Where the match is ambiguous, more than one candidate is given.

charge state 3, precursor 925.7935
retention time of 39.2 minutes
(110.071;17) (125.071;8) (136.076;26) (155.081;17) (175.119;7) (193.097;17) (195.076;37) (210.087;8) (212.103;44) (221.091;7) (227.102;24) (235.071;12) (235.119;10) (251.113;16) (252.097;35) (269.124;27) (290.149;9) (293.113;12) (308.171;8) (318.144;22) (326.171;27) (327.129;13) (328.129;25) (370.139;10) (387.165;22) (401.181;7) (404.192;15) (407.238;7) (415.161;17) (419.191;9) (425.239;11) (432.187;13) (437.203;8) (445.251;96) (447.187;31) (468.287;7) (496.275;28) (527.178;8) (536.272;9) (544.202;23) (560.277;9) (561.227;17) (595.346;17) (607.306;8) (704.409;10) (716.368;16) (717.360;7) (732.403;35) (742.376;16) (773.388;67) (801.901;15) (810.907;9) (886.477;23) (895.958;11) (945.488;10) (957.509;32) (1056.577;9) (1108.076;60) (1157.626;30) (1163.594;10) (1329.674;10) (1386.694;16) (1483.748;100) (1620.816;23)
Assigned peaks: 1483.75 y16+, 445.25 y4+, 773.39 y8+, 1108.08 y23++, 212.10 b2+, 195.08 b2-NH3+, 252.10 b3-NH3+, 957.51 y10+, 447.19 internal-PGYE, 1157.63 y12+, 496.28 internal-PEVVA, 269.12 b3+, 326.17 internal-PEV, 136.08 imm. Y, 227.10 internal-EP, 886.48 y9+, 544.20 b5-NH3+, 1620.82 y17+, 318.14 internal-PGY, 110.07 imm. H, 415.16 b4-NH3+, 561.23 b5+, 193.10 internal-GY-CO, 155.08 internal-PG, 595.35 internal-PEVVAV, 716.37 y7+, 742.38 y16++, 251.11 b3-H2O+, 1386.69 y15+, 801.90 y17-H2O++, 404.19 a4+, 432.19 b4+, 327.13 internal-PGGD, 293.11 internal-YE, 425.24 internal-PEVV, 895.96 y19++, 1163.59 y24-H2O++, 1329.67 y14+, 235.12 internal-HP, 945.49 y20++, 560.28 y5+, 810.91 y17++, 1056.58 y11+, 308.17 internal-AVH, 175.12 y1+, 221.09 internal-GY, 407.24 internal-VAVH
Suggested sequence: NPGYEPEVVAVHPGGDTVAIGGVDGNVR (confident, 99%)
Molecular formula: C120H187N35O41
Intensity explained: 85%
Bonds covered: 19 of 27
Protein: WD repeat-containing protein 1 (WDR1, O75083)
Species: Homo sapiens
Neutral mass: 2774.359 Da

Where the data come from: Taxonomy: Homo sapiens. Precursor fragmentation: HCD.